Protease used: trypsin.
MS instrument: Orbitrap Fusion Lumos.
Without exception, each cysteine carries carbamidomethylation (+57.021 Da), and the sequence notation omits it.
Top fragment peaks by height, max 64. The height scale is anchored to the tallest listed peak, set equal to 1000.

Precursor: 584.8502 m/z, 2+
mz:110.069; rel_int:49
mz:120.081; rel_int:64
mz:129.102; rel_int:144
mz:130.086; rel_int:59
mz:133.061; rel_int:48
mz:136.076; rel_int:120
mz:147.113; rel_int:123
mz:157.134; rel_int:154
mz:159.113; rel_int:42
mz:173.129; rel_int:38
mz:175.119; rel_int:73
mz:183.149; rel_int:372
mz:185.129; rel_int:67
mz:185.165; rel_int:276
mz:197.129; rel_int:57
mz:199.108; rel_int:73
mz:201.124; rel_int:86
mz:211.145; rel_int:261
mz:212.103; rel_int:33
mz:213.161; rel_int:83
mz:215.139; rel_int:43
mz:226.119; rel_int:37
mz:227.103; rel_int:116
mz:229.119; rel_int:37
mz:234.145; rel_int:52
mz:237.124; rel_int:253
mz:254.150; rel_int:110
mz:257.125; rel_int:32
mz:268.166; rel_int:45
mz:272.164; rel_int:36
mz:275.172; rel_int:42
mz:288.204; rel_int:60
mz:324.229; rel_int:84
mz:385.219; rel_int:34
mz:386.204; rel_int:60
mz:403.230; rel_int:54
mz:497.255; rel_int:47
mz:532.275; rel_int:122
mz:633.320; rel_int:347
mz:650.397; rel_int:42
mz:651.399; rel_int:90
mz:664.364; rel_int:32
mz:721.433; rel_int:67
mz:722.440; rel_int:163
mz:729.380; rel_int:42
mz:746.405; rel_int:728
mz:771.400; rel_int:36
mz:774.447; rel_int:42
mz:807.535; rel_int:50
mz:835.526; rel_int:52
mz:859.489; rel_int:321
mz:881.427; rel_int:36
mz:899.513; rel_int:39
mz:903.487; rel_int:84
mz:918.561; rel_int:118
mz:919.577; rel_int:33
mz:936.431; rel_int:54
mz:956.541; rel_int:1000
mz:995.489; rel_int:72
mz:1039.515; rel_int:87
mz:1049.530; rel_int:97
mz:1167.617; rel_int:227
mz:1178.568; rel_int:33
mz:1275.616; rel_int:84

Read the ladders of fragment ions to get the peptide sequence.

The precursor sits at m/z 584.8502 with charge 2+, so the neutral mass is 1167.686 Da.

The y-ion series, read from the C-terminus, with a start of 19.018 (water plus a proton):
y1 147.113: +128.095 = K
y2 275.172: +128.059 = Q
y3 403.230: +128.058 = Q
y4 532.275: +129.045 = E
y5 633.320: +101.045 = T
y6 746.405: +113.085 = L/I
y7 859.489: +113.084 = L/I
y8 956.541: +97.052 = P
Step from the last y ion to MH+: 212.15 = possibly L/I + V (order not shown)

What the steps support is [gap 212.15]PLLTEQQK; they leave the rest open. Read L as L or I.

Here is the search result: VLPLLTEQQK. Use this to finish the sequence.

212.15 Da is VL, whose residues add up to 212.152.
The peptide's calculated mass is 1167.686 Da.

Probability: 0.99
Peak annotations:
- y8, 956.54
- y6, 746.41
- int LP-28, 183.15
- y5, 633.32
- y7, 859.49
- a2, 185.17
- int LP, 211.15
- y1-18, 129.10
- y1, 147.11
- y4, 532.28
- int LPL, 324.23
- b2, 213.16
- y3-17, 386.20
- y1-17, 130.09
- int LT-18, 197.13
- y3, 403.23
- int LT, 215.14
- y2, 275.17
- y6-17, 729.38
- y3-18, 385.22
- int QQ, 257.13